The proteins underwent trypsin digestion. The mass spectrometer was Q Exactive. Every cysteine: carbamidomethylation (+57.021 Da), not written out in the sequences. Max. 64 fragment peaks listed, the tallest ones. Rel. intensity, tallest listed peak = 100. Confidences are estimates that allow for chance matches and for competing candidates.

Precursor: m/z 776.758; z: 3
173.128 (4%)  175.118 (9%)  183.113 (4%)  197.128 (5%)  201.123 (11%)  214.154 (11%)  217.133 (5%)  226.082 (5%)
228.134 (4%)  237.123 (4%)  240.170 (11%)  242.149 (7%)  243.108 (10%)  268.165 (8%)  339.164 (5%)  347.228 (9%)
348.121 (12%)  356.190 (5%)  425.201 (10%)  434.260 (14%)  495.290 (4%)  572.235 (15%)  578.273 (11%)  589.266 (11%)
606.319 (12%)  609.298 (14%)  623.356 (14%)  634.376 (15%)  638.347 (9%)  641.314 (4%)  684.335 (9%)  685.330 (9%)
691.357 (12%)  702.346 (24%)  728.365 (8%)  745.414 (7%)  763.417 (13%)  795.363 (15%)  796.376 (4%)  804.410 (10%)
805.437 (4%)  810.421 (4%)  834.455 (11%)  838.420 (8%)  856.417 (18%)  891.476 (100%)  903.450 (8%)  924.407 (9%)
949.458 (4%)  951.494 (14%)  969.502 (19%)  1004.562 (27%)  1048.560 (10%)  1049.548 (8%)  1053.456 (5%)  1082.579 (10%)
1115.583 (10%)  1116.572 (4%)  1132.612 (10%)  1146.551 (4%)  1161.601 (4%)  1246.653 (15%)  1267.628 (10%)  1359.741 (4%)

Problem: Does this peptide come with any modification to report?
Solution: Yes. Reportable: oxidation on M5.

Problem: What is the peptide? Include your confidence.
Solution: QIAEM[Oxidation]LPGILNQLGAESLSSLK (secure)

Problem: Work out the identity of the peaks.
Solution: y9 891.48 | y10 1004.56 | b6 702.35 | b9 969.50 | b8 856.42 | b5-NH3 572.24 | y6 634.38 | y12 1246.65 | y4 434.26 | b9-H2O 951.49 | y7 763.42 | AEM[Oxidation] internal 348.12 | b5 589.27 | y8 834.46 | a2 214.15 | SL internal 201.12 | b4-NH3 425.20 | b10 1082.58 | y11 1132.61 | y11-NH3 1115.58 | NQ internal 243.11 | b6-NH3 685.33 | b6-H2O 684.34 | b6-CH4SO 638.35 | y3 347.23 | LPG internal 268.17 | b8-H2O 838.42 | b2 242.15 | y7-H2O 745.41 | LNQ internal 356.19 | LN internal 228.13 | PGILN internal 495.29 | SL-CO internal 173.13 | y13 1359.74 | y16-NH3^2 805.44 | SL-H2O internal 183.11

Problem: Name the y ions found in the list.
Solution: y3, y4, y6, y7, y8, y9, y10, y11, y12 and y13.